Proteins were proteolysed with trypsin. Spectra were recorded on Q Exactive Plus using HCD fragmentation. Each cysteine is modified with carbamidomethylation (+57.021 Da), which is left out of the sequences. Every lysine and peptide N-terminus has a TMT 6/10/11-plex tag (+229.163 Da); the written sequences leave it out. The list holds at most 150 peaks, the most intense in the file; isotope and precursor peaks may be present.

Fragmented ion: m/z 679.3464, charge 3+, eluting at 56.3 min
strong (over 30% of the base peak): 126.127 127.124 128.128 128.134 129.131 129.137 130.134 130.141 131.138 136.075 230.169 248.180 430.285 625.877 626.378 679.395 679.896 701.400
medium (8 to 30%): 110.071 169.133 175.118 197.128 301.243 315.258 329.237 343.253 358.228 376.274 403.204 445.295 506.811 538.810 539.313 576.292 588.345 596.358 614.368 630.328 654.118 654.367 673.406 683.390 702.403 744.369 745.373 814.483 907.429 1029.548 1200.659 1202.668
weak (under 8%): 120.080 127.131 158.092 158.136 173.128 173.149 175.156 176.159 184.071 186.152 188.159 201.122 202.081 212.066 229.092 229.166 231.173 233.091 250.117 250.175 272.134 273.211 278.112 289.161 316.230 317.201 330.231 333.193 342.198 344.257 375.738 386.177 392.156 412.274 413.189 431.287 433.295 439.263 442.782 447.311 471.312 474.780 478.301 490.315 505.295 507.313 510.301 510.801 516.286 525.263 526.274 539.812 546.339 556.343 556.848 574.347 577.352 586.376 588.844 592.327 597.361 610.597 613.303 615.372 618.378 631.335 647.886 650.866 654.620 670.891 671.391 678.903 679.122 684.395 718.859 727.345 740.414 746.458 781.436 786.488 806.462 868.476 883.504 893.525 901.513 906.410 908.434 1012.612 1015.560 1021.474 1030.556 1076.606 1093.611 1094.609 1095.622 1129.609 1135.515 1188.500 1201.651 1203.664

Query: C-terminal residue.
That is arginine (R).

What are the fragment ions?
reporter ion = 126.13 | reporter ion = 127.12 | reporter ion = 127.13 | reporter ion = 128.13 | reporter ion = 128.13 | reporter ion = 129.13 | reporter ion = 129.14 | reporter ion = 130.13 | reporter ion = 130.14 | reporter ion = 131.14 | Y immonium = 136.08 | y(1)-NH3 = 158.09 | y(1) = 175.12 | intact tag = 230.17 | intact tag iso1 = 231.17 | y(2)-NH3 = 272.13 | y(2) = 289.16 | a(1) = 315.26 | b(1) = 343.25 | b(1) iso1 = 344.26 | y(3)-NH3 = 386.18 | internal NNY = 392.16 | y(3) = 403.20 | b(2)-H2O = 412.27 | b(2) = 430.29 | b(2) iso1 = 431.29 | y(4) = 516.29 | a(4) = 586.38 | b(4)-H2O = 596.36 | b(4)-H2O iso1 = 597.36 | y(5)-NH3 = 613.30 | b(4) = 614.37 | b(4) iso1 = 615.37 | y(5) = 630.33 | y(5) iso1 = 631.34 | a(5) = 673.41 | b(5)-H2O = 683.39 | b(5)-H2O iso1 = 684.40 | b(5) = 701.40 | b(5) iso1 = 702.40 | y(6)-NH3 = 727.35 | y(6) = 744.37 | y(6) iso1 = 745.37 | a(6) = 786.49 | b(6) = 814.48 | b(7)-H2O = 883.50 | b(7) = 901.51 | y(7) = 907.43 | y(7) iso1 = 908.43 | b(8) = 1015.56 | y(8) = 1021.47 | b(9) = 1129.61 | y(9) = 1135.52

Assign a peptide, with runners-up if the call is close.
ISPSSLSNNYNNINNR [firm, 99%]

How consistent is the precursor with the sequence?
The m/z should be 679.3501 in theory, so the error is -5.5 ppm.

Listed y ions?
y1, y2, y3, y4, y5, y6, y7, y8 and y9.

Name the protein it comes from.
Ubiquitin carboxyl-terminal hydrolase 15 (Usp15, Q8R5H1), residues 241 to 256.

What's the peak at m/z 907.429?
The identity of the m/z 907.429 peak is y(7): the last 7 residues (YNNINNR), charge 1+.